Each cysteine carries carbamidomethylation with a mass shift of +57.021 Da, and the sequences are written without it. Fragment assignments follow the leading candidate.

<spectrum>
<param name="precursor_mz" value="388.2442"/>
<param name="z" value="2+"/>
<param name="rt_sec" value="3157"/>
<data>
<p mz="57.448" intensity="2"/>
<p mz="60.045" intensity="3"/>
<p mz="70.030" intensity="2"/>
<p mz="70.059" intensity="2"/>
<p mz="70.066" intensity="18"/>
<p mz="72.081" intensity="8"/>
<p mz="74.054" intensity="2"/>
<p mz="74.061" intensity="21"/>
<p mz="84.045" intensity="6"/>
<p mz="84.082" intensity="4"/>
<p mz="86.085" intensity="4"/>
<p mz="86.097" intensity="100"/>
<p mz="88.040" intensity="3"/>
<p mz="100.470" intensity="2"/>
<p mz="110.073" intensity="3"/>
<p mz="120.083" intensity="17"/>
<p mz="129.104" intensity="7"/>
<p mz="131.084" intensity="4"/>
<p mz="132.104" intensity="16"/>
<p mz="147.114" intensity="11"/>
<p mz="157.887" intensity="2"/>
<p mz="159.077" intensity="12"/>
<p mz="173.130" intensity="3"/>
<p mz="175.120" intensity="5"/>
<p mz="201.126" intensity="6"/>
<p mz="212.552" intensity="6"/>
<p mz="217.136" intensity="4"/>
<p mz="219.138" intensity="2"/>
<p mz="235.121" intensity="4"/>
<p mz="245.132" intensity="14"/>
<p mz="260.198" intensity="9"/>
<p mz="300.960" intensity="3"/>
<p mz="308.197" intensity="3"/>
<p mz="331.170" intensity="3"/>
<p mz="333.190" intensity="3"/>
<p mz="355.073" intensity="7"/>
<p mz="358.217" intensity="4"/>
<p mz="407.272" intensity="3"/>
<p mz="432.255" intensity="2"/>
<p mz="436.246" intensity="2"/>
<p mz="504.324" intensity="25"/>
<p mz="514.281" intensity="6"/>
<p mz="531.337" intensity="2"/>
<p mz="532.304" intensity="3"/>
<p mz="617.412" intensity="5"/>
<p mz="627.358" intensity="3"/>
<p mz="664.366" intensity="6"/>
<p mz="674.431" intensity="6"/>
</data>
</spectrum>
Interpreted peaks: 86.097 immonium L/I; 504.324 y4; 74.061 a1; 70.066 immonium P; 120.083 immonium F; 245.132 int(PF); 159.077 b2; 147.114 y1; 260.198 y2; 129.104 y1-H2O; 674.431 y6; 617.412 y5; 358.217 int(LPF); 84.082 immonium K-NH3; 131.084 a2; 217.136 int(PF-CO); 407.272 y3
ID: TGLPFIK
Confidence: 99%
PTMs: none | Chemical formula: C38H62N8O9 | Monoisotopic mass: 774.4640 Da | Precursor error: +12.7 ppm | Intensity explained: 68% | Bonds covered: 6 of 6 | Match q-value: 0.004 | Precursor neutral mass: 774.474 Da | Order taken from the database: none

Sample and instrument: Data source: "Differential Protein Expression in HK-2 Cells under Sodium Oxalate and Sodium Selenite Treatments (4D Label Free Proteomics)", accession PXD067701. The sample material stems from Homo sapiens. Sample details: strain: HK-2; material: cells. Protease used: trypsin. Setup: Q Exactive, HCD.